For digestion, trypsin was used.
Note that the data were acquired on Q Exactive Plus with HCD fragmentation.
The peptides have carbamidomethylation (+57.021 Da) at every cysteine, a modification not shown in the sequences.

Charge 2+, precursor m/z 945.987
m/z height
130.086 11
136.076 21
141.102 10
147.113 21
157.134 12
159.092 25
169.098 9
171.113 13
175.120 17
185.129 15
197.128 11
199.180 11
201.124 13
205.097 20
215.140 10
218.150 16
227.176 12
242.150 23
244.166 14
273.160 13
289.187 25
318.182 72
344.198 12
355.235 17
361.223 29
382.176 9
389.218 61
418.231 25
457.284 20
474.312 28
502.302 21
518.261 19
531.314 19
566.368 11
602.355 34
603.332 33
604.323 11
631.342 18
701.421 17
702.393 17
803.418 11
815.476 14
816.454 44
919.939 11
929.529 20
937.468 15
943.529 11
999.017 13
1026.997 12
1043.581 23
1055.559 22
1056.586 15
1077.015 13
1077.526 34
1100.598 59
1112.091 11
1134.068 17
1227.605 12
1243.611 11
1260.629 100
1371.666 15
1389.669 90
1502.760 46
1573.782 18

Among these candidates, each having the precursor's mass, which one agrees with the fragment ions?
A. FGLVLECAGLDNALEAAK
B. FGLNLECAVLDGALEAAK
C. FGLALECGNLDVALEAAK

C
Matched b and y ion counts: 9 for A, 9 for B and 20 for C.

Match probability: 99%
Matched peaks: 147.113 -> y_1 | 218.150 -> y_2 | 289.187 -> y_3 | 418.231 -> y_4 | 531.314 -> y_5 | 602.355 -> y_6 | 701.421 -> y_7 | 816.454 -> y_8 | 929.529 -> y_9 | 1043.581 -> y_10 | 1100.598 -> y_11 | 1260.629 -> y_12 | 1389.669 -> y_13 | 1502.760 -> y_14 | 1573.782 -> y_15 | 205.097 -> b_2 | 318.182 -> b_3 | 389.218 -> b_4 | 502.302 -> b_5 | 631.342 -> b_6 | 130.086 -> y_1-NH3 | 201.124 -> y_2-NH3 | 1243.611 -> y_12-NH3 | 1371.666 -> y_13-H2O | 361.223 -> a_4 | 474.312 -> a_5 | 937.468 -> p-NH3 2+ | 157.134 -> internal LA-CO | 171.113 -> internal GL | 185.129 -> internal LA | 242.150 -> internal GLA | 355.235 -> internal GLAL